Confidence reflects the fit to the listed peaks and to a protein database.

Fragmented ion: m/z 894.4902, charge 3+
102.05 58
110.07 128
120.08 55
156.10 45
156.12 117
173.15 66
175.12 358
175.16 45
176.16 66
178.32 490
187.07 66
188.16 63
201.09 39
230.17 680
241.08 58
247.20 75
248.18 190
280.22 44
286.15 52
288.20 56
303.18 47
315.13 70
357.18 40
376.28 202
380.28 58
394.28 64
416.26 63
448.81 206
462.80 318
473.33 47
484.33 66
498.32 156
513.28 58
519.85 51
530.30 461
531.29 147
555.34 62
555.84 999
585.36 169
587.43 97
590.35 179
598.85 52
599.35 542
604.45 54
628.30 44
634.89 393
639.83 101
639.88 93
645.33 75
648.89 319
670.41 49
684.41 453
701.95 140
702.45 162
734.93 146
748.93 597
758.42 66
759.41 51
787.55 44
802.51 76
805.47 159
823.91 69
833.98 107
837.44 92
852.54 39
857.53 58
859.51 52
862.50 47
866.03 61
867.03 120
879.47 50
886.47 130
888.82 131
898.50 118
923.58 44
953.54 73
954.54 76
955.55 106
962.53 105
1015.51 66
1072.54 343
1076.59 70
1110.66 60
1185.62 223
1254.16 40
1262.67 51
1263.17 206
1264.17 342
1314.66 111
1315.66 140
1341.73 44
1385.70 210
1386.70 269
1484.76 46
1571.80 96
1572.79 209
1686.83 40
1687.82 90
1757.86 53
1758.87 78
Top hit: (+229.16)-K(+229.16)K(+72.02)HADSVAELGEQIDNLQR
P(correct): 75%
Observed mass: 2680.449 Da
Peak identities: 175.12: y1, 303.18: y2, 416.26: y3, 530.30: y4, 645.33: y5, 758.42: y6, 886.47: y7, 1015.51: y8, 1072.54: y9, 1185.62: y10, 1314.66: y11, 1385.70: y12, 1484.76: y13, 1571.80: y14, 1686.83: y15, 1757.86: y16, 587.43: b1, 787.55: b2, 394.28: b2^2, 462.80: b3^2, 498.32: b4^2, 1110.66: b5, 555.84: b5^2, 599.35: b6^2, 648.89: b7^2, 684.41: b8^2, 748.93: b9^2, 805.47: b10^2, 833.98: b11^2, 898.50: b12^2, 962.53: b13^2, 1076.59: b15^2, 286.15: y2-NH3, 513.28: y4-NH3, 628.30: y5-NH3, 590.35: b6-H2O^2, 639.88: b7-H2O^2, 888.82: prec-NH3^3, 187.07: int. AD, 201.09: int. AE, 315.13: int. GEQ, 357.18: int. QID, 102.05: immonium E, 110.07: immonium H, 230.17: intact tag, 1315.66: y11 isotope, 1386.70: y12 isotope, 1758.87: y16 isotope

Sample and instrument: Species sampled: Mus musculus. Sample details: strain: C57BL/6J; material: quadriceps muscle; extract: TiO2 phosphopeptide enrichment (acetyl-lysine flow-through); sex: female; mixed groups: young, aged, aged + Corylin, pooled reference. Digestion of the proteins employed trypsin. Measurements were performed with Orbitrap Fusion Lumos as the instrument.